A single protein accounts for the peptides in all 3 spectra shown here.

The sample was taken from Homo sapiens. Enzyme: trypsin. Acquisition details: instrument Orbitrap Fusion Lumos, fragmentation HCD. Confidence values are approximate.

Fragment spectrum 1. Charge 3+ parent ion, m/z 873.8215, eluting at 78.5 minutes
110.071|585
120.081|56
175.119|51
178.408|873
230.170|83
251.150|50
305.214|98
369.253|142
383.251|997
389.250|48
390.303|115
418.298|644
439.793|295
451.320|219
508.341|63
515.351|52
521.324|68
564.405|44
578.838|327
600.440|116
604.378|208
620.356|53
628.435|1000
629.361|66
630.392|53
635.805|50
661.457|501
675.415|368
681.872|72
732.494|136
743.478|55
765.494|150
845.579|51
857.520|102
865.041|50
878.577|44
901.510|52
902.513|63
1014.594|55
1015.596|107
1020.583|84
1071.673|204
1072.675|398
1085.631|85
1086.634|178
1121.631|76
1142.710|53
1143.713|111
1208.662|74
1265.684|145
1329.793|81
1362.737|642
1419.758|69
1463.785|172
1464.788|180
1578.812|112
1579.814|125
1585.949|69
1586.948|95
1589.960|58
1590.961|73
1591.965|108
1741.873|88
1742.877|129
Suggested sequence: [TMTpro]-LPLHLYDTPGSTYNLQILTR (prob. 99%)
Peak assignments:
| m/z | ion |
|---|---|
| 110.071 | H immonium |
| 175.119 | y1 |
| 251.150 | internal-LH |
| 305.214 | cleaved tag |
| 383.251 | b4 2+ |
| 389.250 | y3 |
| 390.303 | a1 |
| 418.298 | b1 |
| 439.793 | b5 2+ |
| 515.351 | b2 |
| 521.324 | b6 2+ |
| 578.838 | b7 2+ |
| 600.440 | a3 |
| 620.356 | b8-H2O 2+ |
| 628.435 | b3 |
| 629.361 | b8 2+ |
| 630.392 | y5 |
| 681.872 | y12 2+ |
| 743.478 | y6 |
| 765.494 | b4 |
| 857.520 | y7 |
| 878.577 | b5 |
| 1020.583 | y8 |
| 1121.631 | y9 |
| 1208.662 | y10 |
| 1265.684 | y11 |
| 1362.737 | y12 |
| 1463.785 | y13 |
| 1464.788 | y13 isotope |
| 1578.812 | y14 |
| 1579.814 | y14 isotope |
| 1741.873 | y15 |
| 1742.877 | y15 isotope |

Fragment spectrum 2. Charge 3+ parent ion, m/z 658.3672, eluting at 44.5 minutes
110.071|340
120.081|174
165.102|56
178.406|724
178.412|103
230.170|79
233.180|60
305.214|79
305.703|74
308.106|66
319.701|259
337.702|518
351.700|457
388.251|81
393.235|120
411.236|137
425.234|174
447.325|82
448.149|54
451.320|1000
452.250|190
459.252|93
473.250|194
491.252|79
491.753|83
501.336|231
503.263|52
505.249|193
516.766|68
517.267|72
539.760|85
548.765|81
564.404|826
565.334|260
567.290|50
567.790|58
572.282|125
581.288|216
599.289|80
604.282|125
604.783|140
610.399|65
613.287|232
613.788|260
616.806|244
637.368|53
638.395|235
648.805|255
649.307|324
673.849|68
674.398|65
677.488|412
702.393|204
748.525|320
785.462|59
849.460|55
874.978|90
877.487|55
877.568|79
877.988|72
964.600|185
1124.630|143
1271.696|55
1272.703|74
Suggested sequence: [TMTpro]-M[Oxidation]IHFC[Carbamidomethyl]SEALLK[TMTpro] (prob. 99%)
Peak assignments:
| m/z | ion |
|---|---|
| 110.071 | H immonium |
| 120.081 | F immonium |
| 305.214 | cleaved tag |
| 308.106 | internal-FC[Carbamidomethyl] |
| 351.700 | b3 2+ |
| 425.234 | b4 2+ |
| 448.149 | internal-C[Carbamidomethyl]SEA |
| 451.320 | y1 |
| 452.250 | b1 |
| 501.336 | b2-CH4SO |
| 505.249 | b5 2+ |
| 539.760 | b6-H2O 2+ |
| 548.765 | b6 2+ |
| 564.404 | y2 |
| 565.334 | b2 |
| 604.282 | b7-H2O 2+ |
| 604.783 | b7-H2O 2+ isotope |
| 613.287 | b7 2+ |
| 613.788 | b7 2+ isotope |
| 638.395 | b3-CH4SO |
| 648.805 | b8 2+ |
| 649.307 | b8 2+ isotope |
| 674.398 | a3 |
| 677.488 | y3 |
| 702.393 | b3 |
| 748.525 | y4 |
| 785.462 | b4-CH4SO |
| 849.460 | b4 |
| 877.568 | y5 |
| 964.600 | y6 |
| 1124.630 | y7 |
| 1271.696 | y8 |
| 1272.703 | y8 isotope |

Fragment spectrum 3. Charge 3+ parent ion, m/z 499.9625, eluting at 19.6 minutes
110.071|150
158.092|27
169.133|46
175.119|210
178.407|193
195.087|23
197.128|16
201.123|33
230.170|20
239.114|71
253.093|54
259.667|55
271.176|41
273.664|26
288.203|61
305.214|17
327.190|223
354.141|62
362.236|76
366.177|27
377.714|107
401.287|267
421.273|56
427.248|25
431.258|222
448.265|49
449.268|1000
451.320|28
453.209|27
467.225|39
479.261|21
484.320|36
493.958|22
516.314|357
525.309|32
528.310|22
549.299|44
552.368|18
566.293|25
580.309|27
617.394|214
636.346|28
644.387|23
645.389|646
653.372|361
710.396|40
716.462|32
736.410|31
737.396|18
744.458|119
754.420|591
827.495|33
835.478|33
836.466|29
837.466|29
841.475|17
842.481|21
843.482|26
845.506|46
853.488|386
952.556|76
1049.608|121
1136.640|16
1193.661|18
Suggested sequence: [TMTpro]-GSPVVTHDLLR (prob. 99%)
Peak assignments:
| m/z | ion |
|---|---|
| 110.071 | H immonium |
| 158.092 | y1-NH3 |
| 169.133 | internal-PV-CO |
| 175.119 | y1 |
| 197.128 | internal-PV |
| 201.123 | internal-VT |
| 239.114 | internal-TH |
| 253.093 | internal-HD |
| 271.176 | y2-NH3 |
| 288.203 | y2 |
| 305.214 | cleaved tag |
| 327.190 | y5 2+ |
| 354.141 | internal-THD |
| 362.236 | b1 |
| 366.177 | internal-HDL |
| 377.714 | y6 2+ |
| 401.287 | y3 |
| 421.273 | a2 |
| 427.248 | y7 2+ |
| 431.258 | b2-H2O |
| 449.268 | b2 |
| 453.209 | internal-VTHD |
| 467.225 | internal-THDL |
| 479.261 | internal-HDLL |
| 493.958 | p-H2O 3+ |
| 516.314 | y4 |
| 525.309 | y9 2+ |
| 528.310 | b3-H2O |
| 549.299 | b8 2+ |
| 617.394 | a4 |
| 636.346 | y5-NH3 |
| 645.389 | b4 |
| 653.372 | y5 |
| 716.462 | a5 |
| 736.410 | y6-H2O |
| 737.396 | y6-NH3 |
| 744.458 | b5 |
| 754.420 | y6 |
| 827.495 | b6-H2O |
| 835.478 | y7-H2O |
| 836.466 | y7-NH3 |
| 837.466 | y7-NH3 isotope |
| 845.506 | b6 |
| 853.488 | y7 |
| 952.556 | y8 |
| 1049.608 | y9 |
| 1136.640 | y10 |

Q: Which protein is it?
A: E3 ubiquitin-protein ligase HECTD1 (HECTD1, Q9ULT8).